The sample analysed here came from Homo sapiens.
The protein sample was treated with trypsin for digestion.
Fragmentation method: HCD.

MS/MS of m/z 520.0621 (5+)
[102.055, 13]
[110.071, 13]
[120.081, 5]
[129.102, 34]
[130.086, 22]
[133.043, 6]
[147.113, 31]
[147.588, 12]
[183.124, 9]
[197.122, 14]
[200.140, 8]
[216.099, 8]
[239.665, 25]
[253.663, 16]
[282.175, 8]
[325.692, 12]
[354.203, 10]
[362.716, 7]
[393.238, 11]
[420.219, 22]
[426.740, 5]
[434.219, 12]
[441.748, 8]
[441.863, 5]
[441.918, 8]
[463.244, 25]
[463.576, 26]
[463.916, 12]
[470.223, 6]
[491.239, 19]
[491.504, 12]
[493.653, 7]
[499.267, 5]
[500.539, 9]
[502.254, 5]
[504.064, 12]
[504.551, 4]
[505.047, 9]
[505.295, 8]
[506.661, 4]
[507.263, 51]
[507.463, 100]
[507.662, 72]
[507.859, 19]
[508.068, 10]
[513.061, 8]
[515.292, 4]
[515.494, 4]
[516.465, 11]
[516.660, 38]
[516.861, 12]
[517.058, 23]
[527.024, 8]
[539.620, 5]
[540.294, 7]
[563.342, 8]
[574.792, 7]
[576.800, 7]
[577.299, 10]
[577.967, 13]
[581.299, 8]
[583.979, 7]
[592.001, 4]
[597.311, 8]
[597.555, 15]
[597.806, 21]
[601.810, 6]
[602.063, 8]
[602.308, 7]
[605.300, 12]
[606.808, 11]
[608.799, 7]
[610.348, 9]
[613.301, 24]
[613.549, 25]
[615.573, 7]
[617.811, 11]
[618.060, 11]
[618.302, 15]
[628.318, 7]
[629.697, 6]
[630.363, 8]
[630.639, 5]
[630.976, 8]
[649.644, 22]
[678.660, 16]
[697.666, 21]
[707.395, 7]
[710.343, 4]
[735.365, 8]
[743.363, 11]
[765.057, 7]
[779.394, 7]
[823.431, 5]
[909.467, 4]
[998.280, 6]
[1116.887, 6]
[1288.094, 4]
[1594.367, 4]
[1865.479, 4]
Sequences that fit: {"HRVIGSGC(cam)NLDSARFRYLM(ox)AEK": 0.90}
Elemental formula: C110H178N36O33S2; Monoisotopic mass: 2595.2798 Da; Mass error: -2.2 ppm; Intensity explained: 58%; Protein match: L-lactate dehydrogenase B chain (LDHB, P07195); Location: 157-178; Neutral mass: 2595.274 Da; Order not shown by the fragments: H1-R2, L10-D11, S12-E21
Fragment annotation: 507.463 = prec-CH4SO 5+ isotope, 507.662 = prec-CH4SO 5+ 2nd isotope, 507.263 = prec-CH4SO 5+, 516.660 = prec-NH3 5+, 129.102 = y1-H2O, 147.113 = y1, 463.576 = y11 3+ isotope, 463.244 = y11 3+, 517.058 = prec-NH3 5+ 2nd isotope, 649.644 = y16 3+, 130.086 = y1-NH3, 697.666 = y18 3+, 491.239 = b9 2+, 507.859 = prec-CH4SO 5+ 3rd isotope, 253.663 = b4 2+, 678.660 = y17 3+, 197.122 = b3 2+, 110.071 = imm H, 102.055 = imm E, 605.300 = b11 2+, 325.692 = b6 2+, 516.861 = prec-NH3 5+ isotope, 434.219 = b8 2+, 147.588 = b2 2+, 606.808 = y9-NH3 2+, 516.465 = prec-H2O 5+, 393.238 = b3, 743.363 = y12-NH3 2+, 577.299 = y14 3+, 354.203 = b7 2+, 563.342 = b5, 282.175 = b5 2+, 735.365 = y19 3+, 630.976 = y15 3+ isotope, 707.395 = b7, 133.043 = imm C(cam), 630.639 = y15 3+, 120.081 = imm F